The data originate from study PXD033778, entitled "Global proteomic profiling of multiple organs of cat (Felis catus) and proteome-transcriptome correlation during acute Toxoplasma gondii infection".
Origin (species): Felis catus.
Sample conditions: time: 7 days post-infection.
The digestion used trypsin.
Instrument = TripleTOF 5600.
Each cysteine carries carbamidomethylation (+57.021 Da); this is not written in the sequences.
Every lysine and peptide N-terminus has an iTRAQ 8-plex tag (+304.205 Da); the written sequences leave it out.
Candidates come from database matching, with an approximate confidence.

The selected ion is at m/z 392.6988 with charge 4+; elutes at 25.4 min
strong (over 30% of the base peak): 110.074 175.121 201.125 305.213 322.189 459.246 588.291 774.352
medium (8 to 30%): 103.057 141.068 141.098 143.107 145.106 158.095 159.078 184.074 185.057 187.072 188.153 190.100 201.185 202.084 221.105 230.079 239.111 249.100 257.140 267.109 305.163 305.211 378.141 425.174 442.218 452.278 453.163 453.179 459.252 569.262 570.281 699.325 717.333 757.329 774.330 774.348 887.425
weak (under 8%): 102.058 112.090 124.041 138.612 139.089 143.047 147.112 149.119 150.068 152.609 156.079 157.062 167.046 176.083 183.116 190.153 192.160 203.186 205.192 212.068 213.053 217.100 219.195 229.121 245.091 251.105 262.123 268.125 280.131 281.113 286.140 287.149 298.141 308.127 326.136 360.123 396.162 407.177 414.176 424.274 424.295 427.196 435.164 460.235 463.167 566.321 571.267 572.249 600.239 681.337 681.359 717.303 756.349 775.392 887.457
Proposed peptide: FNDLGEEHFR, 99%
Modified residues: only the fixed ones
Formula: C63[13C]7H102N19[15N]O21
Monoisotopic mass: 1566.7734 Da
Precursor error: -4.6 ppm
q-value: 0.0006
Protein match: Albumin (ALB, P49064)
Position in protein: 35-44
Taxon: Felis catus
Precursor neutral mass: 1566.766 Da
Order not fixed by the main ion series: none
Fragment matches: 110.074 = Imm-H, 158.095 = y1-17, 175.121 = y1, 286.140 = y4-17^2, 305.163 = y2-17, 305.213 = cleaved tag, 322.189 = y2, 414.176 = internal EHF, 442.218 = y3-17, 452.278 = b1, 459.246 = y3, 566.321 = b2, 570.281 = y4-18, 571.267 = y4-17, 588.291 = y4, 681.359 = b3, 699.325 = y5-18, 717.333 = y5, 756.349 = y6-18, 757.329 = y6-17, 774.352 = y6, 887.425 = y7